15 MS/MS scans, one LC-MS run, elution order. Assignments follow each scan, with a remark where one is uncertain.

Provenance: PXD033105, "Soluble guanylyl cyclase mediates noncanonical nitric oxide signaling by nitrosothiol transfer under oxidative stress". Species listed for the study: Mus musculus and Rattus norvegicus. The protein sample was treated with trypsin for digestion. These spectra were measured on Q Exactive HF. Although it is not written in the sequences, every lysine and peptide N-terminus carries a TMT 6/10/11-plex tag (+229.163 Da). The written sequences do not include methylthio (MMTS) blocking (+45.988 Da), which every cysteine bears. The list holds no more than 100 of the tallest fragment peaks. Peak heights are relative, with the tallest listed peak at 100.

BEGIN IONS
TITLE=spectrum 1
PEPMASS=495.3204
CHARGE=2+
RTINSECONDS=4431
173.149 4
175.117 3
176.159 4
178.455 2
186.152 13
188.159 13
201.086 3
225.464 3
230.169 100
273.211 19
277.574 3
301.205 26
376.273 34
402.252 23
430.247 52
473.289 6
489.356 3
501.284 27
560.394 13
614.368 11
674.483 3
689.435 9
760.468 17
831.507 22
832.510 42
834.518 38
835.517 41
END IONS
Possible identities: unidentified

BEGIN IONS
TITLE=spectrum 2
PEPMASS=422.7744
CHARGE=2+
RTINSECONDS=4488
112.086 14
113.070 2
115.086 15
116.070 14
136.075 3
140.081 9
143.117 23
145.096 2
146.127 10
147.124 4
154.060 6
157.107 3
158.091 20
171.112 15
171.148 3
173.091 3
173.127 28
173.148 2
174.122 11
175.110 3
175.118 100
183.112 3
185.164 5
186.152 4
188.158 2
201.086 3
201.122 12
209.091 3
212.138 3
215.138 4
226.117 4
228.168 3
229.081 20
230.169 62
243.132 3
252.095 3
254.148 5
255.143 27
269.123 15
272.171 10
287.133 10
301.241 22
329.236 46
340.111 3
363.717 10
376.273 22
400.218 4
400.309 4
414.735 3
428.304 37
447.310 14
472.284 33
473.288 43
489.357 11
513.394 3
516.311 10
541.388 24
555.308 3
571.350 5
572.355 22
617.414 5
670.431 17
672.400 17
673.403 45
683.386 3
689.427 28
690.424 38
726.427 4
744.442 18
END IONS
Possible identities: no confident match

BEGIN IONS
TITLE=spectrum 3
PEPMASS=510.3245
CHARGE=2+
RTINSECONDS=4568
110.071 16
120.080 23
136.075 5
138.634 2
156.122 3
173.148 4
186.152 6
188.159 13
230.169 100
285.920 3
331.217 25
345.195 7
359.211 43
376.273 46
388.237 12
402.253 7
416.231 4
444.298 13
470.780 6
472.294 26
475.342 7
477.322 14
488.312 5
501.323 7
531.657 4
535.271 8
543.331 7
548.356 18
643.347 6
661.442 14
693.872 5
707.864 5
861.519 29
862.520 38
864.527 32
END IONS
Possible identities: none found

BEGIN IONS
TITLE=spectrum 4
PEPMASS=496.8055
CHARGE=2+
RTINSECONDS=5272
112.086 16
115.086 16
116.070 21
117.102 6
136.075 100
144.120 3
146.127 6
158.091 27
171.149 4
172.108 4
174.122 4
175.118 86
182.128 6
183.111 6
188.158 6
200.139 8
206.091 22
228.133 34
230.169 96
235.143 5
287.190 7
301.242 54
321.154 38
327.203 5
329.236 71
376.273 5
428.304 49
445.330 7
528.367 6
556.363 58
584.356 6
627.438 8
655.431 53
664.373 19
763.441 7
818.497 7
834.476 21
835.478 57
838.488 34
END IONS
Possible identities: not identified

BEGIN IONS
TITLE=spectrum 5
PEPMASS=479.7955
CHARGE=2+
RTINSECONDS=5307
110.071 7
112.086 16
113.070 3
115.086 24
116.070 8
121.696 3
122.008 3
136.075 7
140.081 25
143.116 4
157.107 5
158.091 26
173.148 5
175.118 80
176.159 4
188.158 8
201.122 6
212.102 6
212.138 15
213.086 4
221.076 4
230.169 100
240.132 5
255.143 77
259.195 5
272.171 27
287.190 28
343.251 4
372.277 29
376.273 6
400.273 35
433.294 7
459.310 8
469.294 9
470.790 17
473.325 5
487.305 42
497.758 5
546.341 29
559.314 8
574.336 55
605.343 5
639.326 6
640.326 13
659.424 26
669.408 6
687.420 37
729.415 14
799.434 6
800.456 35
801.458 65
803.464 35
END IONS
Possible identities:
1. GISSLPR [80%]
2. none of these [20%]
Explained peaks: 112.09 imm(R-NH3) | 157.11 y1-H2O | 158.09 y1-NH3 | 175.12 y1 | 201.12 int(IS) | 230.17 tag ion | 255.14 y2-NH3 | 259.20 a1 | 272.17 y2 | 287.19 b1 | 372.28 a2 | 400.27 b2 | 459.31 a3 | 469.29 b3-H2O | 470.79 precursor-H2O++ | 487.31 b3 | 546.34 a4 | 559.31 y5 | 574.34 b4 | 659.42 a5 | 669.41 b5-H2O | 687.42 b5

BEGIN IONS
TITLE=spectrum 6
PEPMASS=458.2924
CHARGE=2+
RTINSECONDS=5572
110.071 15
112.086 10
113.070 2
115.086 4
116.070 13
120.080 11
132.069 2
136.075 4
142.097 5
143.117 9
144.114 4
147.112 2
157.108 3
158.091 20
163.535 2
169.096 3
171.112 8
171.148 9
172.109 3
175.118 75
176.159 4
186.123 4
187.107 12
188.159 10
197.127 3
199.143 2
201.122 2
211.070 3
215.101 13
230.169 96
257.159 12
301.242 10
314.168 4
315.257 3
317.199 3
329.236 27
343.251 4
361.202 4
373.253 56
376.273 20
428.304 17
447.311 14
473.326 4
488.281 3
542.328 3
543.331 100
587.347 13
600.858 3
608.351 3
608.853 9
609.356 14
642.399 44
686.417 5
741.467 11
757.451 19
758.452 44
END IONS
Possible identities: no confident match

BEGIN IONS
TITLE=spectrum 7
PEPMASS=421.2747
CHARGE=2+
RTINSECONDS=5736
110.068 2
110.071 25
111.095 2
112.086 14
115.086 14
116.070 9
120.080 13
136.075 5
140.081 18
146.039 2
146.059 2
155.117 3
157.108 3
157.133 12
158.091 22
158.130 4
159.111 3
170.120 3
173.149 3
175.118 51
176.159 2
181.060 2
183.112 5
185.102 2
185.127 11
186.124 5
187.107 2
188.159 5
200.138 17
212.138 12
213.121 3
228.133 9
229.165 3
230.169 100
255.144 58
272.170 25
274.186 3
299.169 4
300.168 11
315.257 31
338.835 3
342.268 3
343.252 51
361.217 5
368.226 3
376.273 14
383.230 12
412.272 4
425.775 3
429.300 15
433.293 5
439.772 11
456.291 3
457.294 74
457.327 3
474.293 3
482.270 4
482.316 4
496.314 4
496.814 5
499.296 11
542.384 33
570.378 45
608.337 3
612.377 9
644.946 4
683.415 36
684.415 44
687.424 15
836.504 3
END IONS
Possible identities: unidentified

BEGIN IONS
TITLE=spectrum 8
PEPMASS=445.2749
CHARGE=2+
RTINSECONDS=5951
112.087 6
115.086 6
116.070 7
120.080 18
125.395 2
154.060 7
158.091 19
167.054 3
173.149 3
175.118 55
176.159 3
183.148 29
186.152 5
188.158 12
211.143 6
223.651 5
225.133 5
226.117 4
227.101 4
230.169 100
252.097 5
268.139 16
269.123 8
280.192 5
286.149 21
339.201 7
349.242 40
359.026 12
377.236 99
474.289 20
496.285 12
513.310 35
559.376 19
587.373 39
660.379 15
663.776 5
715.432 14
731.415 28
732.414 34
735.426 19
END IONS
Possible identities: no confident match

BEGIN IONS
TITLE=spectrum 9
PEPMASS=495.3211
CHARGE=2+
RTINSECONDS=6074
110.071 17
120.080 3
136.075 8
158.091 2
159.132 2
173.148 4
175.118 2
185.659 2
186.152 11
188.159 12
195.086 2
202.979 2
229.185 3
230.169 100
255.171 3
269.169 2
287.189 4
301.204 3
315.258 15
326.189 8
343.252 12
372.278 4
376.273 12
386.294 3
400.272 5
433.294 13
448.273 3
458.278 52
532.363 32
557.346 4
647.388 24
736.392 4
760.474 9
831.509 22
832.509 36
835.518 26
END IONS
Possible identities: unidentified

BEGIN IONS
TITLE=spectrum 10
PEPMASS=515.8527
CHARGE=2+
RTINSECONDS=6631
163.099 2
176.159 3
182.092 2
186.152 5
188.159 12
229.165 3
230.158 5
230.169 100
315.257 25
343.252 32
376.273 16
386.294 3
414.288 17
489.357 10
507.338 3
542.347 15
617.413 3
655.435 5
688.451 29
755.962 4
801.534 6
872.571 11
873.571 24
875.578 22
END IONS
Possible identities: none found

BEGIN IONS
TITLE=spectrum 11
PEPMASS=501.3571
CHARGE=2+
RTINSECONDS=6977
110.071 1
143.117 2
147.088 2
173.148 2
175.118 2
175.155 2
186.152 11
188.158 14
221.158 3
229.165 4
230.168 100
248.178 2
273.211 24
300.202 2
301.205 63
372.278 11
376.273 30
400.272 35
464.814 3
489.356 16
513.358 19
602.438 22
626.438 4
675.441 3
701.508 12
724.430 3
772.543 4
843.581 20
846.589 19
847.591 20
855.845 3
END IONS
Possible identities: no reliable match

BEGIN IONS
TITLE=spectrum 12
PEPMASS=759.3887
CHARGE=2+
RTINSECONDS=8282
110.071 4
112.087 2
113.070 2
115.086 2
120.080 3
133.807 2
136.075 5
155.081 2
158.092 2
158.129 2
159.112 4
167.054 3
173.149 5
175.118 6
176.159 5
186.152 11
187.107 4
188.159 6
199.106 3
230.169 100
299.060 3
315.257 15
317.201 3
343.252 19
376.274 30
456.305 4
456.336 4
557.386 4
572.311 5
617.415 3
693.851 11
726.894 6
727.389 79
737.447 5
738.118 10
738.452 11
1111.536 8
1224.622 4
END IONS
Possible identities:
1. LLTM(+15.99)SCSDK [50%]
2. none of these [50%]
Explained peaks: 230.17 tag ion | 315.26 a1 | 343.25 b1 | 376.27 y1 | 456.34 b2 | 557.39 b3 | 727.39 precursor-CH4SO++ | 1111.54 y8-CH4SO

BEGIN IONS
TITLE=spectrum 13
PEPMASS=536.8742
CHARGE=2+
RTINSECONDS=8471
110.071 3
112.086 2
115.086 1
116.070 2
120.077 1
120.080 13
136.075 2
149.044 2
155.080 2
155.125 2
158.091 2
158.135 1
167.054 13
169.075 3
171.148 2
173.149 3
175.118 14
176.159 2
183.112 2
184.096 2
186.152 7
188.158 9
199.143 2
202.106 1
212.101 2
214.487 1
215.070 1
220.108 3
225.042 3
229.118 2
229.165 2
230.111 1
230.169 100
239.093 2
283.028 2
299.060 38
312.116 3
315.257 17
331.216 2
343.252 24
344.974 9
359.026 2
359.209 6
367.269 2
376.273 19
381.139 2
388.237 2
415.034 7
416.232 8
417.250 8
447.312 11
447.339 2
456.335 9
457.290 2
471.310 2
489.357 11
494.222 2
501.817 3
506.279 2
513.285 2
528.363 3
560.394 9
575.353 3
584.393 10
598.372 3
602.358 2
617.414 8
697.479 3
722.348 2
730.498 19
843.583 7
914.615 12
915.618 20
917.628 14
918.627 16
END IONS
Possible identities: no reliable match

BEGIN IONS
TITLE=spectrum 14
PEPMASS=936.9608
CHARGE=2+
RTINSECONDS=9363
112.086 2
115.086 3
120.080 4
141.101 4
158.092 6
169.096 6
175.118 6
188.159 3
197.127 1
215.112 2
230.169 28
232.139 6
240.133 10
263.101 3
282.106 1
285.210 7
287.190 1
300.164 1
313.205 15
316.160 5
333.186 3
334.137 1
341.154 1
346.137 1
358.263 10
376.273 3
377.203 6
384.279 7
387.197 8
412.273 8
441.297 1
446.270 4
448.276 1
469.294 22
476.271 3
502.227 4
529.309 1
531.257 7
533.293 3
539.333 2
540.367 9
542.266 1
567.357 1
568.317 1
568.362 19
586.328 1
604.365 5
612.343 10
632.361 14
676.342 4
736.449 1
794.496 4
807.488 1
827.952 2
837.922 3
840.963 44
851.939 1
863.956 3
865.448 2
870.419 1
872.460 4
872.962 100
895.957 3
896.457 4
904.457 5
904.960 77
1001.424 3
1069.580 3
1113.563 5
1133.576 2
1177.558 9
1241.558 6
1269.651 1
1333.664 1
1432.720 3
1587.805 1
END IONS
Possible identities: unknown

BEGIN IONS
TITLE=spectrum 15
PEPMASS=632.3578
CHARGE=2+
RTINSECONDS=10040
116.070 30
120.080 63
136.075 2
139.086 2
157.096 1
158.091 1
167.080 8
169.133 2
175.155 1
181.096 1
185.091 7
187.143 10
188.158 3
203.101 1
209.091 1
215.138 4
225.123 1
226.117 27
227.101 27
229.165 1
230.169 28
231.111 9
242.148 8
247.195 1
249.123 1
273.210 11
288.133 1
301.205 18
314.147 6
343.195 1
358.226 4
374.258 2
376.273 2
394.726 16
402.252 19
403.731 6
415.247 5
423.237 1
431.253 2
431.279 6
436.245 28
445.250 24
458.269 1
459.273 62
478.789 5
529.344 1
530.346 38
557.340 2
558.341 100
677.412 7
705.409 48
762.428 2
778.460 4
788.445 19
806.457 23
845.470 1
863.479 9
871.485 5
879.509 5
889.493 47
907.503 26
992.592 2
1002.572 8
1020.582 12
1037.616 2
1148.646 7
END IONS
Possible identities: no reliable match